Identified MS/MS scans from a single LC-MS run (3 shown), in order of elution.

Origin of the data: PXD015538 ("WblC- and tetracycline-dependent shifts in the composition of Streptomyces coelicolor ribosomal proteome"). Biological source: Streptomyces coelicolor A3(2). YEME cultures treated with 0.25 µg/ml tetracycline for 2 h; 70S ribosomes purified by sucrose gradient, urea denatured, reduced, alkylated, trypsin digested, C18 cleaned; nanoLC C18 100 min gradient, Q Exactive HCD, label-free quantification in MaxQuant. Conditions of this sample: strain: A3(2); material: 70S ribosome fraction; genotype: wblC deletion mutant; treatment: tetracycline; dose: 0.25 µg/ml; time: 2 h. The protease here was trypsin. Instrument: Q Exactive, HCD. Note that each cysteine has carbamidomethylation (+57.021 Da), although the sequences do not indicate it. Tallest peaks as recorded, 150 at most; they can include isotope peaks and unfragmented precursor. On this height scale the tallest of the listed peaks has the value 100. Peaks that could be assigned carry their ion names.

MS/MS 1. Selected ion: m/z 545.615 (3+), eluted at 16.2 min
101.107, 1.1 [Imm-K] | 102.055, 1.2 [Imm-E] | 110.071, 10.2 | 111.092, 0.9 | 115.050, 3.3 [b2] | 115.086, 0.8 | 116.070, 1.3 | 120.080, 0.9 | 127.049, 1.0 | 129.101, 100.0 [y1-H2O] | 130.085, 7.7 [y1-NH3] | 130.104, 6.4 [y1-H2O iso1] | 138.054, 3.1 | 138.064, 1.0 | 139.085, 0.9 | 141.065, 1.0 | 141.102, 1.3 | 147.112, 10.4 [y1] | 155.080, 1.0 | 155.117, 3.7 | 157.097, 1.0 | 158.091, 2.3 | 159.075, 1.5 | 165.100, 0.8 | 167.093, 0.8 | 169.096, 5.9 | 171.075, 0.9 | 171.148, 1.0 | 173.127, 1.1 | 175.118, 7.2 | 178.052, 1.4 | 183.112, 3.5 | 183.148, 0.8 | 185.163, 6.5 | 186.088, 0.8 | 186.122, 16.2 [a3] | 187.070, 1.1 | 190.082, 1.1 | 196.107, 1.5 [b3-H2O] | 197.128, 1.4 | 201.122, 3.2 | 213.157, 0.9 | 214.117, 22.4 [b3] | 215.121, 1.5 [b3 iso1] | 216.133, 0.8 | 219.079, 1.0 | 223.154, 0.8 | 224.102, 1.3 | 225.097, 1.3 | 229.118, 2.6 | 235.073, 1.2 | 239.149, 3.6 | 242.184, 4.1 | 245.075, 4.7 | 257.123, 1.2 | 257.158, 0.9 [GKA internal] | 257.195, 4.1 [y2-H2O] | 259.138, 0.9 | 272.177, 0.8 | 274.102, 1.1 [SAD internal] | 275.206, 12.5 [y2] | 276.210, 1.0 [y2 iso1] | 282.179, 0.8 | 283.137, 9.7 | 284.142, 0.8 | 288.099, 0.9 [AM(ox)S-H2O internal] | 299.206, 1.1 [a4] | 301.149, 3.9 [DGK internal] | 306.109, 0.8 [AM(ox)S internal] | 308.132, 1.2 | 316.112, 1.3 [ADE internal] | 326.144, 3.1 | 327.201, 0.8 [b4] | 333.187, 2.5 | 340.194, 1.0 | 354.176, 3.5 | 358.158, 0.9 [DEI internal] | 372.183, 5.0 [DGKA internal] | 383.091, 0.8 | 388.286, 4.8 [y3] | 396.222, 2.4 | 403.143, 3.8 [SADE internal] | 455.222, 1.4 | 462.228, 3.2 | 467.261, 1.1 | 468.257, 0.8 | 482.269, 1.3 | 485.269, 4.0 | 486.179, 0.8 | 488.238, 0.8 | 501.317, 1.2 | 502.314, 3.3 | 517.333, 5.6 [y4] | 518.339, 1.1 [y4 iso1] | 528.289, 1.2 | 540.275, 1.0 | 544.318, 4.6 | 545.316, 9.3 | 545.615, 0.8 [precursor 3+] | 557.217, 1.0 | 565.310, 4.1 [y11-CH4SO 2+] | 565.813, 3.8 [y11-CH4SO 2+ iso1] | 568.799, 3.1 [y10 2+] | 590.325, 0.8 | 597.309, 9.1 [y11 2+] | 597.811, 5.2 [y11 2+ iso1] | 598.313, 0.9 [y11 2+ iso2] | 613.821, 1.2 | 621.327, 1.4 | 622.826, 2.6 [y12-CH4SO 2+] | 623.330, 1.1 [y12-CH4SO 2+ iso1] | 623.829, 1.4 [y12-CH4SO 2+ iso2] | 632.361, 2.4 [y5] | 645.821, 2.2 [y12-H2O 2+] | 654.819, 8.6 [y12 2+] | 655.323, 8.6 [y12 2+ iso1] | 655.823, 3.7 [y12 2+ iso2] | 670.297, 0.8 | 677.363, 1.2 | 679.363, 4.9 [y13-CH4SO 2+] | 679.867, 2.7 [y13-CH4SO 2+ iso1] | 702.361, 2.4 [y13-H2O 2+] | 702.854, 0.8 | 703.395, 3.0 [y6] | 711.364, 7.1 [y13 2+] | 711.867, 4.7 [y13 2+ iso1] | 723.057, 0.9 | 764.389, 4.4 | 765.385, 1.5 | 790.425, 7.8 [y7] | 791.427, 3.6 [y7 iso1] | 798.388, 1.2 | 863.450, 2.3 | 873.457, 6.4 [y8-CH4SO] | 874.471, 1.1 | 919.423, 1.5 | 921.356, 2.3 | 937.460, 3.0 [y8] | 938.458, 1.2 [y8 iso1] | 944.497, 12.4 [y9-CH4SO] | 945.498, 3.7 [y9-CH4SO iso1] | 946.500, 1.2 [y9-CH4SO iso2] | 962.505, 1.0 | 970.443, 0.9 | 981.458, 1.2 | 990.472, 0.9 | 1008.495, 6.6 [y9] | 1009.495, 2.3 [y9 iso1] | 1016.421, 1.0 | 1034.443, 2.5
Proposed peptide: GGVLDGKAM(ox)SADEIKK (99%)
Modified residues: oxidation on M9 | Chemical formula: C68H119N19O25S | Bond coverage: 14 of 15 | Species: Streptomyces coelicolor | Measured neutral mass: 1633.823 Da

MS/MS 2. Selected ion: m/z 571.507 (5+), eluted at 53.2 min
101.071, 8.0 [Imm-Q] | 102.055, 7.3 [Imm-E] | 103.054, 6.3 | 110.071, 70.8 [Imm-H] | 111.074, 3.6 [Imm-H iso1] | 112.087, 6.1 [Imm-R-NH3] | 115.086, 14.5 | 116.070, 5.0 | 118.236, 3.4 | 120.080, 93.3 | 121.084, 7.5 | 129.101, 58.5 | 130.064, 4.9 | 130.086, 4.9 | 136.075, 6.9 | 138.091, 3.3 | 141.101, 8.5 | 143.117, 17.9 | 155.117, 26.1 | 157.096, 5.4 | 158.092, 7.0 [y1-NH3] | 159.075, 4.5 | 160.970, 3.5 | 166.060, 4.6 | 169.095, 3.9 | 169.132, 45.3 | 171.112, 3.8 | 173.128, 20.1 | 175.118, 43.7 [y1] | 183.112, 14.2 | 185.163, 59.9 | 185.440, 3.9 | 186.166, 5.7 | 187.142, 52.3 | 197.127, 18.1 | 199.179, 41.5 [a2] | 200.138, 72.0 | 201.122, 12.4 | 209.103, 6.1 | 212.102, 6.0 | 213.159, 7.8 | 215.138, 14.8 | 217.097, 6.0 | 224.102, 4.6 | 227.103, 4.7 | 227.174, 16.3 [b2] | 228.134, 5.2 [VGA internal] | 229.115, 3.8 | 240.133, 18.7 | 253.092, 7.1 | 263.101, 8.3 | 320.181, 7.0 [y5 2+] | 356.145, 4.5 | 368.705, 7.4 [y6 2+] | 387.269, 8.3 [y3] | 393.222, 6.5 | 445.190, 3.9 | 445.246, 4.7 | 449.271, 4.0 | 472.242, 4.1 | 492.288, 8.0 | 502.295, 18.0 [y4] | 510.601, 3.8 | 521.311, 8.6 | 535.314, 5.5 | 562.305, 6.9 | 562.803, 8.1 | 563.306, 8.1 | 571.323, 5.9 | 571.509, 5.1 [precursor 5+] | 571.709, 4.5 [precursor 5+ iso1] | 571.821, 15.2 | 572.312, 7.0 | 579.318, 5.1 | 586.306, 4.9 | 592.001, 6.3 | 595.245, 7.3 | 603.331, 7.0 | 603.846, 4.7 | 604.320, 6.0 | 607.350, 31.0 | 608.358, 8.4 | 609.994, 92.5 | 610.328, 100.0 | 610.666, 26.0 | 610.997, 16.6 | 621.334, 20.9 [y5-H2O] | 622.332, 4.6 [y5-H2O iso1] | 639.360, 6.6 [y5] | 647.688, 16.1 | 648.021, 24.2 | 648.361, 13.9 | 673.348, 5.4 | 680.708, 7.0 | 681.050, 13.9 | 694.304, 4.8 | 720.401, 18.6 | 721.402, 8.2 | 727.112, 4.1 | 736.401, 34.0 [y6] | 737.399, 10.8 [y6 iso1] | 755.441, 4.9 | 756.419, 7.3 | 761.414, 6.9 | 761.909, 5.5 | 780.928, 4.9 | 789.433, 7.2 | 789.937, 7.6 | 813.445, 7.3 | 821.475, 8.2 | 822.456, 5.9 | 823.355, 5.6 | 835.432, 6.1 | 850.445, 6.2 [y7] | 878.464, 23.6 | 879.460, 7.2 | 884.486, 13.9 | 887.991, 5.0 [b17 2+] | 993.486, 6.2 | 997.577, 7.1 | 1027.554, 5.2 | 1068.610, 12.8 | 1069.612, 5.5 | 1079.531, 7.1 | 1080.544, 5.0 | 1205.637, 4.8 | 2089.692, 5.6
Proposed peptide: LLVGEGDHVEVGQKLTVGATNPHDVLR (90%)
Modified residues: none | Chemical formula: C124H205N37O40 | Bond coverage: 8 of 26 | Species: Streptomyces coelicolor | Measured neutral mass: 2852.499 Da
Further peaks fit a co-eluting peptide: FDGTVEVAFR [z=2] - 263.10 = b2, 393.22 = y3, 492.29 = y4, 720.40 = y6, 878.46 = y8

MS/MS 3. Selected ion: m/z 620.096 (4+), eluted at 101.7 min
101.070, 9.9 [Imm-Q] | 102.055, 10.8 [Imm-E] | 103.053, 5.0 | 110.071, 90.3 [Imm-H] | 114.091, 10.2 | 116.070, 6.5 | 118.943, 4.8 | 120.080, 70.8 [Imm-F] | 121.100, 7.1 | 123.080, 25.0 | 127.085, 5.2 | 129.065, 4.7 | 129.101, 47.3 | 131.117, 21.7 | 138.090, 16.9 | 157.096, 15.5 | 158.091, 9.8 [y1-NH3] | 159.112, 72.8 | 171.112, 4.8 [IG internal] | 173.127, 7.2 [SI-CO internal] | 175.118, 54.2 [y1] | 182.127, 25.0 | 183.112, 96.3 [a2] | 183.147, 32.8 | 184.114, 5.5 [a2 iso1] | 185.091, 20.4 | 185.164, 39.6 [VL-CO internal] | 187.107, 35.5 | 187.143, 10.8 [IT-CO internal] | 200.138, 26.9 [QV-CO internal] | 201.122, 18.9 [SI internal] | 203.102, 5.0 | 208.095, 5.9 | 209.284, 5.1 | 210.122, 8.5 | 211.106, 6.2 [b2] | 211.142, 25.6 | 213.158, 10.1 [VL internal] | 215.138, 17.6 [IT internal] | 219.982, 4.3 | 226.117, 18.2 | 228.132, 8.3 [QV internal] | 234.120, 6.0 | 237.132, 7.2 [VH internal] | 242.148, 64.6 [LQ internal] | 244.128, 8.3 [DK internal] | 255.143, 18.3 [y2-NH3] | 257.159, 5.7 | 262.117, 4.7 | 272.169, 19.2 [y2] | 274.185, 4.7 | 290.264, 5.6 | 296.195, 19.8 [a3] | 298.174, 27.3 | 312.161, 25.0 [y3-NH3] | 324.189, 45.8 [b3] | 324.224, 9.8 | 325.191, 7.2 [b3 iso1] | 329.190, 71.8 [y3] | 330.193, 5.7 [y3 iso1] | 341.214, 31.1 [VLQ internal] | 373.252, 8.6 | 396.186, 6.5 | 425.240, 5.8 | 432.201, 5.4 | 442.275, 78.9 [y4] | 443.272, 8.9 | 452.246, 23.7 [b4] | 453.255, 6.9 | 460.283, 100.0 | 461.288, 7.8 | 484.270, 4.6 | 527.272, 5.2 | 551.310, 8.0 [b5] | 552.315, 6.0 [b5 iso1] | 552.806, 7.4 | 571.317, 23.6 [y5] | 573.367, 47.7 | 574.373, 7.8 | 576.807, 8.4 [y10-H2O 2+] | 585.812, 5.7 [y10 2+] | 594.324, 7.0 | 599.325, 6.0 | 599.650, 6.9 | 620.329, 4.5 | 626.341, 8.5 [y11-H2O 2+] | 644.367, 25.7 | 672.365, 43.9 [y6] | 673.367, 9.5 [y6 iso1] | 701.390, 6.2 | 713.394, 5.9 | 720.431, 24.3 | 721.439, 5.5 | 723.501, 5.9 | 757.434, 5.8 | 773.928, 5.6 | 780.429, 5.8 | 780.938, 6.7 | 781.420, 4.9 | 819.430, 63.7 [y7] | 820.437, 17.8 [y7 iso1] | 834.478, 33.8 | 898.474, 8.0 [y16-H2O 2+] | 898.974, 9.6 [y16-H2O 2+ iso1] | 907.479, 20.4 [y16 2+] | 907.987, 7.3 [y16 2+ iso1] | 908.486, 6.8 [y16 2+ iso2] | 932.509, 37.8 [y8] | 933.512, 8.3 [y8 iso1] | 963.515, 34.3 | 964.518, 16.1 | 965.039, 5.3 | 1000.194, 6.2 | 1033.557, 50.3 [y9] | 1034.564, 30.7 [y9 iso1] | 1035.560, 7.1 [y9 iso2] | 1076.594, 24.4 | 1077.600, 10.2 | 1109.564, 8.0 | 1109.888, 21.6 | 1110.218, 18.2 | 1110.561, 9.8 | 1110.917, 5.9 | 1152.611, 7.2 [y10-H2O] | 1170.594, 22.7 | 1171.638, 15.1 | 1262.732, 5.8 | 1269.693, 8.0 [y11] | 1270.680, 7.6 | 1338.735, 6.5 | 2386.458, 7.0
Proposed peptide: (pyro)-QVLQVITDKSIVHTLFTEIGPR (99%)
Modified residues: cyclisation to pyroglutamate on the N-terminus | Chemical formula: C113H185N29O33 | Bond coverage: 16 of 21 | Species: Streptomyces coelicolor | Measured neutral mass: 2476.355 Da